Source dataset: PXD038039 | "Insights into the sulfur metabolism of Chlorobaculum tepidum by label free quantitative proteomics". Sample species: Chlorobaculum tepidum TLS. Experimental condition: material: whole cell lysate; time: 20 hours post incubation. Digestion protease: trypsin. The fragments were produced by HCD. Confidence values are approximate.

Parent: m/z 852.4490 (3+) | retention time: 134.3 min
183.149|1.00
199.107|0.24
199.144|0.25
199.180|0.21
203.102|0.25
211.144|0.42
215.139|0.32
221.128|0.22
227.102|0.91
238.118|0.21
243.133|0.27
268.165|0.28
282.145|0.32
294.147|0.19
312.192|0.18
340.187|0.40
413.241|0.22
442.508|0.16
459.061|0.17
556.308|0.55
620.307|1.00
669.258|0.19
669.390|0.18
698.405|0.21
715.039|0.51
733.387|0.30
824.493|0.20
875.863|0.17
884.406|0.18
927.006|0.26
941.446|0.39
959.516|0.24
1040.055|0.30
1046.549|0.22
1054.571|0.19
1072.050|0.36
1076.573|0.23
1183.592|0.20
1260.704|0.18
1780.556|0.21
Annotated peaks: {"y2 +M(+15.99)K": 294.147, "y6": 620.307, "y7 +L": 733.387, "y10 +SQK": 1076.573, "y12 +AL": 1260.704, "y20^2": 1072.050, "b2 +TT": 203.102, "b4 +PL": 413.241, "y6-CH4SO": 556.308, "y7-CH4SO": 669.390, "y20-CH4SO^2": 1040.055, "b3-H2O": 282.145, "b18-H2O^2": 959.516, "internal-TPL": 312.192, "internal-LPE": 340.187}
Leading candidate: TTPLPELSEQAQALSQKLPASAM(+15.99)K
Certainty: fairly high
Mods: oxidation on M23
Formula: C110H187N29O38S
Theoretical neutral mass: 2554.3313 Da
Mass error: -2.4 ppm
Intensity explained: 39%
Bond coverage: 7 of 23
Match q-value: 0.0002
Source protein: Carbamoyl-phosphate synthase, large subunit (carB2, Q8KC34)
Species: Chlorobaculum tepidum
Order taken from the database: P3-L4, P5-Q12, A13-L14, S15-K17, P19-A22, M23-K24